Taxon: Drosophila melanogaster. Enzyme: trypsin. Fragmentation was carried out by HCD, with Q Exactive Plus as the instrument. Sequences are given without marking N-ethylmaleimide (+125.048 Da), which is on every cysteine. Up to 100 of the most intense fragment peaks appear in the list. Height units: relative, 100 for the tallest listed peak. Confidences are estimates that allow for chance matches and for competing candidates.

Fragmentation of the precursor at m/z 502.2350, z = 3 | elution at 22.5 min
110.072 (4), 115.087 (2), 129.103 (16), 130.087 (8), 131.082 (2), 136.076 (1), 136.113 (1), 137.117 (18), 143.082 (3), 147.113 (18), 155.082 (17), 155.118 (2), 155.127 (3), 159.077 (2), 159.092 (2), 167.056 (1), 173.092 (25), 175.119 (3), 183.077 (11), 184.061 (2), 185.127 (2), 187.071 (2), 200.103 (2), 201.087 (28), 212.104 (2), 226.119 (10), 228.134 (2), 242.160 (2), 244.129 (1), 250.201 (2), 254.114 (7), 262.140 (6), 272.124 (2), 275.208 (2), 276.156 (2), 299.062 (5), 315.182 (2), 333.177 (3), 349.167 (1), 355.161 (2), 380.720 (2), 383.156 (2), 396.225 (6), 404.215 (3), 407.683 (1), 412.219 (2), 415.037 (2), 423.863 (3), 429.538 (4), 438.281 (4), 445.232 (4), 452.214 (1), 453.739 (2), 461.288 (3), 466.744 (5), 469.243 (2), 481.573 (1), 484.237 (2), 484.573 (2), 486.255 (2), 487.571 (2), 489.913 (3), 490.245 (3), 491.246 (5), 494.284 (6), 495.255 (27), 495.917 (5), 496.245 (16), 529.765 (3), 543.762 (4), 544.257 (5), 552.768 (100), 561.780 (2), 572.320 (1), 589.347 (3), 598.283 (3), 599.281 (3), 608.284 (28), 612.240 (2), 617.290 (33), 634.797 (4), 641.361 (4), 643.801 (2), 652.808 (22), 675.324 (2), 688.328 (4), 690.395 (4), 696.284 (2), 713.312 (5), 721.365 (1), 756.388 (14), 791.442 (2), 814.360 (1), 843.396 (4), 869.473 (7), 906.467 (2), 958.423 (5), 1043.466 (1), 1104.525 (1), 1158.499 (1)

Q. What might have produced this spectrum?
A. EAAEN[Deamidated]GGDRISAADK
Estimated confidence: 99%

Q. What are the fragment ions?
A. internal AA-28 115.087; y1-18 129.103; y1-17 130.087; internal SA-28 131.082; internal AA 143.082; y1 147.113; internal SA 159.077; a2 173.092; b2-18 183.077; internal AD 187.071; b2 201.087; a3 244.129; b3-18 254.114; y2 262.140; b3 272.124; y3 333.177; y7^2+ 380.720; b4-18 383.156; y4 404.215; y9^2+ 466.744; y5 491.246; y10^2+ 495.255; y11-18^2+ 543.762; y11-17^2+ 544.257; y11^2+ 552.768; y12-18^2+ 608.284; y12^2+ 617.290; y13-18^2+ 643.801; y13^2+ 652.808; y14^2+ 688.328; y11 1104.525